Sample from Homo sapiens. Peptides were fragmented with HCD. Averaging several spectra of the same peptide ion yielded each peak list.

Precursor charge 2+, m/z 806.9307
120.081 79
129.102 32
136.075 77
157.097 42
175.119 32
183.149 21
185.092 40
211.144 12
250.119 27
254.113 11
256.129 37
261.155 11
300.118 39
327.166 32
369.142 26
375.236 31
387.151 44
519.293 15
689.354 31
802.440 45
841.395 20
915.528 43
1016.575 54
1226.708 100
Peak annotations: 175.119 is y1, 375.236 is y3, 689.354 is y6, 802.440 is y7, 915.528 is y8, 1016.575 is y9, 1226.708 is y11, 185.092 is b2, 387.151 is b4, 254.113 is b3-H2O, 369.142 is b4-H2O, 157.097 is a2, 183.149 is int PL-CO, 211.144 is int PL, 300.118 is int PSD
Candidate sequences:
- SPSDPLTLLQADTVR, 99%
Mods: none; Monoisotopic mass: 1611.8468 Da